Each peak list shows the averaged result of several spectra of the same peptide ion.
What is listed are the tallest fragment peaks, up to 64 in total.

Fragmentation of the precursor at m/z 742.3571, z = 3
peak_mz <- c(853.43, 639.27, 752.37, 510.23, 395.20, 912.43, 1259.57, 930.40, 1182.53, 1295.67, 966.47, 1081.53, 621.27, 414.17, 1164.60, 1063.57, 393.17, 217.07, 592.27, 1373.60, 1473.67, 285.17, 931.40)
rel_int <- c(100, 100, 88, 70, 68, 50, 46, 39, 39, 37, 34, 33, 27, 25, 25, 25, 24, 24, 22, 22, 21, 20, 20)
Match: GGSDNDASLIITDLTLEDYGR
How sure: fairly confident
Calculated mass: 2224.0495 Da
Matched intensity: 91%
Protein: Hyaluronan and proteoglycan link protein 1 (Hapln1, P03994)
Location: 116-136
Species: Rattus norvegicus
Residues whose order the peaks leave open: G1-I10, Y19-R21
Peaks accounted for:
  395.20 y3 +YGR
  510.23 y4 +D
  639.27 y5 +E
  752.37 y6 +L
  853.43 y7 +T
  966.47 y8 +L
  1081.53 y9 +D
  1182.53 y10 +T
  592.27 y10++
  1295.67 y11 +I
  930.40 b10
  1259.57 b13 +ITD
  1473.67 b15 +LT
  1063.57 y9-H2O
  1164.60 y10-H2O
  414.17 b5-NH3
  912.43 b10-H2O
  621.27 y5-H2O or b13-H2O++
  931.40 b10 M+1

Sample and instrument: The sample is from Rattus norvegicus. Fragmentation type: CID. Expect fragment mass errors of up to 0.5 m/z.